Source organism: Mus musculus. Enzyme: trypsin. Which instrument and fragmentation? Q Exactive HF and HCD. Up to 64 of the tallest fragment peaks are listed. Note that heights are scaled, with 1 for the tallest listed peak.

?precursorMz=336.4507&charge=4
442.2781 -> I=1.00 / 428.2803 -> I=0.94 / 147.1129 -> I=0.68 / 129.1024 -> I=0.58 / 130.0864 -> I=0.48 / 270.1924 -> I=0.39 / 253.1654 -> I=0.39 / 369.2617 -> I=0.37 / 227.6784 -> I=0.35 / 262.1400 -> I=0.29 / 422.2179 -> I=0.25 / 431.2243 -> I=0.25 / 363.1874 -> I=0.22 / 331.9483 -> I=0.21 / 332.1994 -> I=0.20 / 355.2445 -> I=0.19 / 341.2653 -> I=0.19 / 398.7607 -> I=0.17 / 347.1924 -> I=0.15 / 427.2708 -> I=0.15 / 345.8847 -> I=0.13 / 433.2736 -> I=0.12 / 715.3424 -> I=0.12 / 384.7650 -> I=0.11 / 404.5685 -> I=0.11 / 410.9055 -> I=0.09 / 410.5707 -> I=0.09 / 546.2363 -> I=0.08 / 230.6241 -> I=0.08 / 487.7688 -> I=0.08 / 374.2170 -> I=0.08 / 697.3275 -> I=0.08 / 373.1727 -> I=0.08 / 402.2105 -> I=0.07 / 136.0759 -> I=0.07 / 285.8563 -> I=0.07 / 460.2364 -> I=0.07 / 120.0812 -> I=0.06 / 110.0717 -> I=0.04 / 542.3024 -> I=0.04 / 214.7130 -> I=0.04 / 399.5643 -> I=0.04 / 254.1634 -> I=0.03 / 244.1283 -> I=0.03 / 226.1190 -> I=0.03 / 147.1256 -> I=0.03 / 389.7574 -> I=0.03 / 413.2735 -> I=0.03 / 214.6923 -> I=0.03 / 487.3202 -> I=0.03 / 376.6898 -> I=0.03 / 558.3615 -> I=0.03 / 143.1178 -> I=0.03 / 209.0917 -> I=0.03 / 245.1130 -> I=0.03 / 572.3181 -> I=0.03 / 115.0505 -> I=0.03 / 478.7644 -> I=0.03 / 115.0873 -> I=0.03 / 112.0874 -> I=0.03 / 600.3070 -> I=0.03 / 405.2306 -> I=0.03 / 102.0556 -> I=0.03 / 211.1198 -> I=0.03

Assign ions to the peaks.
imm(R-NH3) 112.0874; y1-H2O+ 129.1024; y1-NH3+ 130.0864; y1+ 147.1129; y4++ 230.6241; y2-H2O+ 244.1283; y2-NH3+ 245.1130; b2-NH3+ 253.1654; y2+ 262.1400; b2+ 270.1924; precursor-H2O++++ 331.9483; precursor-H2O++++ M+1 332.1994; a3+ 341.2653; b6++ 355.2445; y3+ 363.1874; b3+ 369.2617; int SSPT 373.1727; b7-H2O++ 389.7574; b7++ 398.7607; b11+++ 399.5643; int ARSS 402.2105; y11+++ 410.5707; y11+++ M+1 410.9055; y8-H2O++ 422.2179; y8++ 431.2243; b8-H2O++ 433.2736; b8++ 442.2781; y4+ 460.2364; y9-H2O++ 478.7644; y9++ 487.7688

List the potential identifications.
LRVLARSSPTDK
How sure: high, 99%

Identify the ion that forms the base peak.
mz=442.2781; ion=b8++; description=the first 8 residues (LRVLARSS), charge 2+

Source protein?
Plasma membrane calcium-transporting ATPase 2 (Atp2b2, Q9R0K7), residues 740 to 751 (shared; other genes: 3).

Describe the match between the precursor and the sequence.
The theoretical m/z is 336.4505, which gives an error of +0.6 ppm.